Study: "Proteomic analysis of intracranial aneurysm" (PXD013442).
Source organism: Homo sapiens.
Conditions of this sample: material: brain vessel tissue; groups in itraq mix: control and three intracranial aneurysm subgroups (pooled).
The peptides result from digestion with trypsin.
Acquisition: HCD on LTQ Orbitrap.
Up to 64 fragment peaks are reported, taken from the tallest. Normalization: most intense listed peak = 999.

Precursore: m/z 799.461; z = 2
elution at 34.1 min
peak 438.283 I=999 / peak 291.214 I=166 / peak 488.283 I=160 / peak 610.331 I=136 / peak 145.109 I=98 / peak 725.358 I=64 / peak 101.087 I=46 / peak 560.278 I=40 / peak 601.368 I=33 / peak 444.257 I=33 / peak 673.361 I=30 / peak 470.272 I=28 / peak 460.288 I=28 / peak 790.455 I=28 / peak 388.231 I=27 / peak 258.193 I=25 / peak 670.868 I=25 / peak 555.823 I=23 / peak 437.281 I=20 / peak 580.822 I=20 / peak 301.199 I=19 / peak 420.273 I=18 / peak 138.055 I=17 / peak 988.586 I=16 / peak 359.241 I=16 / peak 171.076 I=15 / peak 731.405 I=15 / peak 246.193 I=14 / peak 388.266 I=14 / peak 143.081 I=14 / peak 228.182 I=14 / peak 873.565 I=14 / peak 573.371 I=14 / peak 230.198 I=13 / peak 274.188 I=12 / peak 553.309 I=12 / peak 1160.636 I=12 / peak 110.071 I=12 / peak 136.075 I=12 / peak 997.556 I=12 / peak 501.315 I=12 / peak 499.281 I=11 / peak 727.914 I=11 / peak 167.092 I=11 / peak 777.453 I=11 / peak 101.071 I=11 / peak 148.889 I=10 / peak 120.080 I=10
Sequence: [iTRAQ4plex]-ITEIK[iTRAQ4plex]DGDFK[iTRAQ4plex] 99%
Monoisotopic mass: 1596.9088 Da
Matched intensity: 87%
Protein: Decorin (DCN, P07585)
Location: 93-102
Neutral mass: 1596.907 Da
Annotation:
peak 438.283 I=999 = y2 / peak 291.214 I=166 = y1 / peak 488.283 I=160 = b3 / peak 610.331 I=136 = y4 / peak 145.109 I=98 = cleaved tag / peak 725.358 I=64 = y5 / peak 101.087 I=46 = ? / peak 560.278 I=40 = internal-K[iTRAQ4plex]DGD / peak 601.368 I=33 = b4 / peak 444.257 I=33 = ? / peak 673.361 I=30 = ? / peak 470.272 I=28 = b3-18 / peak 460.288 I=28 = a3 / peak 790.455 I=28 = p-18^2 / peak 388.231 I=27 = internal-K[iTRAQ4plex]D / peak 258.193 I=25 = b1 / peak 670.868 I=25 = y9^2 / peak 555.823 I=23 = y7^2 / peak 437.281 I=20 = b5^2 / peak 580.822 I=20 = b8^2 / peak 301.199 I=19 = ? / peak 420.273 I=18 = y2-18 / peak 138.055 I=17 = ? / peak 988.586 I=16 = b6 / peak 359.241 I=16 = b2 / peak 171.076 I=15 = ? / peak 731.405 I=15 = ? / peak 246.193 I=14 = ? / peak 388.266 I=14 = ? / peak 143.081 I=14 = ? / peak 228.182 I=14 = ? / peak 873.565 I=14 = b5 / peak 573.371 I=14 = a4 / peak 230.198 I=13 = a1 / peak 274.188 I=12 = y1-17 / peak 553.309 I=12 = y3 / peak 1160.636 I=12 = b8 / peak 110.071 I=12 = ? / peak 136.075 I=12 = ? / peak 997.556 I=12 = y6 / peak 501.315 I=12 = internal-IK[iTRAQ4plex]D / peak 499.281 I=11 = y6^2 / peak 727.914 I=11 = ? / peak 167.092 I=11 = ? / peak 777.453 I=11 = ? / peak 101.071 I=11 = ? / peak 148.889 I=10 = ? / peak 120.080 I=10 = imm. F